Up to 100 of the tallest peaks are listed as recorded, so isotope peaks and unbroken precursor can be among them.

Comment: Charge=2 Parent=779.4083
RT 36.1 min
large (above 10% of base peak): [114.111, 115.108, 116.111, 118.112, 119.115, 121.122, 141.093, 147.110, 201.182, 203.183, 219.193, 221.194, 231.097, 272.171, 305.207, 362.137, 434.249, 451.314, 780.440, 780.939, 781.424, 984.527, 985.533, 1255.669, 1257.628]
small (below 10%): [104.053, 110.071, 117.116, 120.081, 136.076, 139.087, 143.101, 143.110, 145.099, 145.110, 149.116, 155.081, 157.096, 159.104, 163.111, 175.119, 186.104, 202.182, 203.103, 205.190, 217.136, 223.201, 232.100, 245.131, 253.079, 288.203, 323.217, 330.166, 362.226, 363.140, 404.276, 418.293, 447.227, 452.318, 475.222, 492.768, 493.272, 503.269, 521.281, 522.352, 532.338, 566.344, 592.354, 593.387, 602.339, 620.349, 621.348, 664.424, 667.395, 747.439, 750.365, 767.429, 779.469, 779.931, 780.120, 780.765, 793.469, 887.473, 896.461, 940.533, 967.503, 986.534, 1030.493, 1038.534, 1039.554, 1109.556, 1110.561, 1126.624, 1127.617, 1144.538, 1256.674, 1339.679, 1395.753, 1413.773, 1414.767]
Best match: TEMIVPGYTDK(itraq8)
Confidence: 0.99
Not ruled out: nothing close
Mods: an iTRAQ 8-plex tag on K11
Chemical formula: C62[13C]7H112N15[15N]O22S
Precursor mass error: -2.7 ppm
Explained intensity: 46%
Bond coverage: 8 of 10
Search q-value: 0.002
Fragment annotation: imm. M 104.053, tag reporter 114.111, tag reporter 115.108, tag reporter 116.111, tag reporter 117.116, tag reporter 118.112, tag reporter 119.115, tag reporter 121.122, imm. Y 136.076, a2 203.103, b2 231.097, b2 iso1 232.100, b3 362.137, b3 iso1 363.140, a4 447.227, y1 451.314, y1 iso1 452.318, b4 475.222, y6 2+ 492.768, y6 2+ iso1 493.272, y2 566.344, y3 667.395, y5 887.473, y6-NH3 967.503, y6 984.527, y6 iso1 985.533, y6 iso2 986.534

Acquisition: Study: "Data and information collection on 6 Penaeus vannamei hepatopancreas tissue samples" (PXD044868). The biological material was derived from Penaeus vannamei. Recorded for this sample: material: hepatopancreas; treatment: white spot syndrome virus infection; time: 12 h post infection. Digestion was done with trypsin. Spectra were acquired on Q Exactive HF.